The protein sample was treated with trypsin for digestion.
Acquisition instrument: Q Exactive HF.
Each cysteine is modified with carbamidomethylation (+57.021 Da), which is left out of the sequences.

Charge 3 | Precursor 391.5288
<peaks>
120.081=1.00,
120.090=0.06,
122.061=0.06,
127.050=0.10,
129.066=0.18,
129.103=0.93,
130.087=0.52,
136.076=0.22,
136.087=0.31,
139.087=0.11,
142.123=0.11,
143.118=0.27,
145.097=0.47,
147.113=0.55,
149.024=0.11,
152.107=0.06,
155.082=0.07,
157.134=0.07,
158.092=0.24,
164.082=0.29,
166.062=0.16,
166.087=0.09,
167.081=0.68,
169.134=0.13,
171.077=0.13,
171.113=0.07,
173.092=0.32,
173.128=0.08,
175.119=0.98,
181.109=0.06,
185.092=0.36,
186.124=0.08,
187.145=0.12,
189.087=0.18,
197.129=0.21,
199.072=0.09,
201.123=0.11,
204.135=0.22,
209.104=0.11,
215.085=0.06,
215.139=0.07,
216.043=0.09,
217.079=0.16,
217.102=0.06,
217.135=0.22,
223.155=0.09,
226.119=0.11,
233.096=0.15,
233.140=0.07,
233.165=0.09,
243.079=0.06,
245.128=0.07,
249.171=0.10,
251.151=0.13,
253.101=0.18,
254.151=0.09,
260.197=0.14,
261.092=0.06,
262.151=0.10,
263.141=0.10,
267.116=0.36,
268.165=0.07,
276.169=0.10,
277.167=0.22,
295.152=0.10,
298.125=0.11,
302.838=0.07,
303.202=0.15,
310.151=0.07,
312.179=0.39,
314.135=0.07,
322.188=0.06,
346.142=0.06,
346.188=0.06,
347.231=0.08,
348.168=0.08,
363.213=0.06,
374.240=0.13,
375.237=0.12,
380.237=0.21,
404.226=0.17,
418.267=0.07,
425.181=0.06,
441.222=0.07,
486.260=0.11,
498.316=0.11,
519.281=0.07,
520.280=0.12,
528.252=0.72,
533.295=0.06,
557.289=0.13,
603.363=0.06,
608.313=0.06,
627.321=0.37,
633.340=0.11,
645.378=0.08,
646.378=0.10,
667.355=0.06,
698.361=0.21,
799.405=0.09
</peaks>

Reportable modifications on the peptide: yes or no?
No, nothing to report.

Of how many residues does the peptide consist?
10 residues in total.

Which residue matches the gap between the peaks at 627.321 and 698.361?
For a gap of 71.040, the match is alanine (A), with residue mass 71.037.

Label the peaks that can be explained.
175.119  y1 +R
312.179  y2 +H
441.222  y3 +E
528.252  y4 +S
627.321  y5 +V
698.361  y6 +A
799.405  y7 +T
261.092  b2 +EM
158.092  y1-NH3
295.152  y2-NH3
243.079  b2-H2O
233.096  a2

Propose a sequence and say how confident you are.
EMLTAVSEHR [99%]
Likely also present: TDTAHLDASLK/3 at m/z 391.20, with y1 147.113, y2 260.197, y3 347.231, y4 418.267, y5 533.295, y6 646.378